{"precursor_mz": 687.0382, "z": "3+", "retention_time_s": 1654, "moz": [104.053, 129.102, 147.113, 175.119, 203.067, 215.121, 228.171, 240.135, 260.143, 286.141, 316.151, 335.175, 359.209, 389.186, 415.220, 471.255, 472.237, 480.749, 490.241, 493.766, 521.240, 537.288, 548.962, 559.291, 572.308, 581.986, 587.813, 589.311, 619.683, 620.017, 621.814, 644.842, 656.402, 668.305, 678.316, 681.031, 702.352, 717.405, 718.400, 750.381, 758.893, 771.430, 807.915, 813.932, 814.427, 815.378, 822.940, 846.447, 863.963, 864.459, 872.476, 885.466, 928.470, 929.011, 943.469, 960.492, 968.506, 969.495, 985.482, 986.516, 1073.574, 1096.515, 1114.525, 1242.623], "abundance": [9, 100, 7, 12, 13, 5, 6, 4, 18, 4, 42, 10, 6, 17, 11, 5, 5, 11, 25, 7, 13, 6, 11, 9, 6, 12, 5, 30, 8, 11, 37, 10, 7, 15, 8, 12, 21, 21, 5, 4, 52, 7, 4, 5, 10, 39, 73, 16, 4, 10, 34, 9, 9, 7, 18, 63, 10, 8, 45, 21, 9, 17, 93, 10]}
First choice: SDIVKLDNTINEKVWER
Estimated confidence: 99%
Modifications: none
Elemental formula: C90H147N25O30
Monoisotopic mass: 2058.0746 Da
Explained intensity: 56%
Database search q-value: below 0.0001
From protein: Large ribosomal subunit protein eL31 (rpl31e, Q6M155)
Protein positions: 41-57
Taxon: Methanococcus maripaludis
Measured neutral mass: 2058.093 Da
Order taken from the database: S1-D2, W15-E16
Explained peaks:
mz,ion
175.119,y1
490.241,y3
589.311,y4
717.405,y5
359.209,y5++
846.447,y6
960.492,y7
480.749,y7++
1073.574,y8
537.288,y8++
587.813,y9++
644.842,y10++
702.352,y11++
758.893,y12++
822.940,y13++
872.476,y14++
581.986,y14+++
929.011,y15++
619.683,y15+++
203.067,b2
316.151,b3
415.220,b4
656.402,b6
771.430,b7
885.466,b8
986.516,b9
493.766,b9++
472.237,y3-H2O
943.469,y7-NH3
750.381,y12-NH3++
813.932,y13-H2O++
814.427,y13-NH3++
863.963,y14-NH3++
968.506,b9-H2O
969.495,b9-NH3
681.031,prec-H2O+++
228.171,internal VK
471.255,internal KLDN
620.017,y15+++ M+1
Looks chimeric with: MKEGIFFGEGMK, 2+, precursor 687.34. Ions: y1 147.113, b2 260.143, y3 335.175, b3 389.186, y5 521.240, b5 559.291, y6 668.305, y7 815.378, y9 985.482, b10 1096.515, y10 1114.525, y11 1242.623

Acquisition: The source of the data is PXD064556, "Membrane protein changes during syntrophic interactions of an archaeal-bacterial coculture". Organisms in this study: Nitratidesulfovibrio vulgaris str. Hildenborough and Methanococcus maripaludis S2. Sample details: treatment: monoculture; material: whole cells; medium: CCMA medium, anaerobic, 37 °C; time: stationary phase. Peptides were produced with trypsin as the protease. Mass spectrometer: Orbitrap Exploris 480. Fragmentation method: HCD.